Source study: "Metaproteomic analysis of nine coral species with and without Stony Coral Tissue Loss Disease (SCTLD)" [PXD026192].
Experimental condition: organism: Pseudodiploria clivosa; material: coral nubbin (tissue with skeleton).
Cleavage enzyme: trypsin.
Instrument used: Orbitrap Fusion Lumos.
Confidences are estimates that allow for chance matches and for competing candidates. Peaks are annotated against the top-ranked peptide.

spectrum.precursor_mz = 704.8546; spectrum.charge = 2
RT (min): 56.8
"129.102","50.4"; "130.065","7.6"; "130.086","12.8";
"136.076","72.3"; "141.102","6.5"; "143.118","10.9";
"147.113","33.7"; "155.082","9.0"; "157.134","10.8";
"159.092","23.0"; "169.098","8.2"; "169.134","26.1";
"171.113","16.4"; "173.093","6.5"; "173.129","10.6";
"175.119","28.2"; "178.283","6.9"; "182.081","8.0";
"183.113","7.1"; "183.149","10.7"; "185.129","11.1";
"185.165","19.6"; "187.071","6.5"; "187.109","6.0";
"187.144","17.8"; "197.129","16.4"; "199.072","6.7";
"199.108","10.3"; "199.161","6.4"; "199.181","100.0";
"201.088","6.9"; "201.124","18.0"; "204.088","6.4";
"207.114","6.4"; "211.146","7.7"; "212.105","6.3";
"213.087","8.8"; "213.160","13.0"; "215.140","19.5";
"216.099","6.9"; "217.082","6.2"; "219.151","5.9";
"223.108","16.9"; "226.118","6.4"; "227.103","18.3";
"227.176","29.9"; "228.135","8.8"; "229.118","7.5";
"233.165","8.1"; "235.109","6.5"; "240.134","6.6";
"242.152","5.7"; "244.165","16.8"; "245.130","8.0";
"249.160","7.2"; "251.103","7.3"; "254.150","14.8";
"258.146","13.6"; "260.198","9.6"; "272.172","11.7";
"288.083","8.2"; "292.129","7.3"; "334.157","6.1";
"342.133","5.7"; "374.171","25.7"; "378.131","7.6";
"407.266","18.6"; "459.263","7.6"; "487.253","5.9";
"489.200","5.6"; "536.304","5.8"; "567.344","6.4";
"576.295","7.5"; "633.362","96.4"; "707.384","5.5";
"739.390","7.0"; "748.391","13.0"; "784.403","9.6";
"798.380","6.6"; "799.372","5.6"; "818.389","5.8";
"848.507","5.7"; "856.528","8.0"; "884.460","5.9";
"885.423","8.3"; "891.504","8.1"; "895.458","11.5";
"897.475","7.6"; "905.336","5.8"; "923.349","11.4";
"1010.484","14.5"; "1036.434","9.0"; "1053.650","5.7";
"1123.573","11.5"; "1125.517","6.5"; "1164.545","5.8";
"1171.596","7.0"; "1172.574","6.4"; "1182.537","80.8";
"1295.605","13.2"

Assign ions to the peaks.
147.113 → y(1)+
260.198 → y(2)+
407.266 → y(3)+
536.304 → y(4)+
633.362 → y(5)+
748.391 → y(6)+
895.458 → y(7)+
1010.484 → y(8)+
1125.517 → y(9)+
1182.537 → y(10)+
1295.605 → y(11)+
227.176 → b(2)+
129.102 → y(1)-H2O+
130.086 → y(1)-NH3+
199.181 → a(2)+
288.083 → int. GN[+0.9840]N[+0.9840]
342.133 → int. DPE
374.171 → int. PEF
378.131 → int. N[+0.9840]N[+0.9840]F
487.253 → int. PEFI
489.200 → int. FDPE

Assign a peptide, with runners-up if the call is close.
#1 LLGN[+0.9840]N[+0.9840]FDPEFIK (0.99)